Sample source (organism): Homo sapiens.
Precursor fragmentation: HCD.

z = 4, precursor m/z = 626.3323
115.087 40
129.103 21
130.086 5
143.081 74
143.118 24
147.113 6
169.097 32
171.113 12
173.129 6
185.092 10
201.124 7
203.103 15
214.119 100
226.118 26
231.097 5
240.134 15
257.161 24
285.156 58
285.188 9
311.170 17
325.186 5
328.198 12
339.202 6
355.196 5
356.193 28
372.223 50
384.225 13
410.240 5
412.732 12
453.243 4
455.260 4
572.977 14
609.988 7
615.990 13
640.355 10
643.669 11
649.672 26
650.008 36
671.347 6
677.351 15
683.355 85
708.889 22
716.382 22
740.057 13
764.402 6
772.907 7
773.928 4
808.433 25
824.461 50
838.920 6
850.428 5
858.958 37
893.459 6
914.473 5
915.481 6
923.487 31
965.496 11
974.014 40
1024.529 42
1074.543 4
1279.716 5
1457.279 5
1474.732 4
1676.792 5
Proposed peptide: AAAAAVTTETAQHAQGAKPQVQPQK - 99%
Molecular formula: C106H176N34O36
Calculated monoisotopic mass: 2501.2986 Da
Mass error: +0.6 ppm
Backbone bonds with an ion: 14 of 24
Organism: Homo sapiens
Residues whose order the peaks leave open: A11-Q12, A14-K18, P19-Q22, P23-Q24
Annotated peaks:
115.087 → a2
129.103 → y1-H2O
130.086 → y1-NH3
143.081 → b2
143.118 → int. AV-CO
147.113 → y1
171.113 → int. AV
173.129 → int. VT-CO
185.092 → int. TT-H2O
201.124 → int. VT
203.103 → int. TT
214.119 → b3
226.118 → int. PQ
231.097 → int. TE
257.161 → y2-H2O
285.156 → b4
325.186 → int. PQV
328.198 → a5
355.196 → y3-NH3
356.193 → b5
372.223 → y3
412.732 → y7 2+
453.243 → int. PQVQ
455.260 → b6
572.977 → y16 3+
615.990 → y17 3+
640.355 → y12 2+
649.672 → y18 3+
650.008 → y18 3+ isotope
683.355 → y19 3+
708.889 → y13 2+
716.382 → y20 3+
740.057 → y21 3+
764.402 → y14-NH3 2+
808.433 → y15 2+
824.461 → y7
858.958 → y16 2+
914.473 → y17-H2O 2+
923.487 → y17 2+
965.496 → y18-NH3 2+
974.014 → y18 2+
1024.529 → y19 2+
1279.716 → y12